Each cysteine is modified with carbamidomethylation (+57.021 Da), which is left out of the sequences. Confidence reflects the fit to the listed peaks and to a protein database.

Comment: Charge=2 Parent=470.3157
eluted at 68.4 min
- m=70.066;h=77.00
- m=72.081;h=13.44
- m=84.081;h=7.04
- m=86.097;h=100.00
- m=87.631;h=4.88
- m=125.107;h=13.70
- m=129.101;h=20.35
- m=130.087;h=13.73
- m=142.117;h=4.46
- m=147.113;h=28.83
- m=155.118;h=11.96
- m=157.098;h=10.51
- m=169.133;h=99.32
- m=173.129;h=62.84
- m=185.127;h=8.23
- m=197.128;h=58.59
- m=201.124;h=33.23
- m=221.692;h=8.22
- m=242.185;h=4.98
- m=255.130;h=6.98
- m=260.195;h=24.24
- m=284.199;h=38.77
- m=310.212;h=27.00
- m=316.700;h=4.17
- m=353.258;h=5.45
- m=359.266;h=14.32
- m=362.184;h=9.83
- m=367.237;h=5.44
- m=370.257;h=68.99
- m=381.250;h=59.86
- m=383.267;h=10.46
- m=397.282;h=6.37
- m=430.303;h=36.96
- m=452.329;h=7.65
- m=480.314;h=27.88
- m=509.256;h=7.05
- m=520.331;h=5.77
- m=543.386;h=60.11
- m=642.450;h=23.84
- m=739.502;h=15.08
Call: LSPVIAVLK 0.99
Formula: C45H82N10O11
Mass error: +0.4 ppm
Intensity explained: 90%
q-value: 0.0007
Source protein: Aldehyde-alcohol dehydrogenase (adhE, A0A0H2ZM56)
Taxon: Streptococcus pneumoniae
Peak identities: 70.066 -> imm. P | 72.081 -> imm. V | 84.081 -> imm. K-NH3 | 86.097 -> imm. L/I | 129.101 -> y1-H2O | 130.087 -> y1-NH3 | 147.113 -> y1 | 169.133 -> PV-CO internal | 173.129 -> a2 | 185.127 -> IA internal | 197.128 -> PV internal | 201.124 -> b2 | 242.185 -> y2-H2O | 260.195 -> y2 | 284.199 -> VIA internal | 310.212 -> PVI internal | 359.266 -> y3 | 370.257 -> y7++ | 381.250 -> PVIA internal | 383.267 -> VIAV internal | 397.282 -> IAVL internal | 430.303 -> y4 | 480.314 -> PVIAV internal | 543.386 -> y5 | 642.450 -> y6 | 739.502 -> y7

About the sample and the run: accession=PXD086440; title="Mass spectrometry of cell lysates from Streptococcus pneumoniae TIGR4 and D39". The study's record names Streptococcus pneumoniae TIGR4 and Streptococcus pneumoniae D39. enzyme=trypsin. The data come from Q Exactive HF.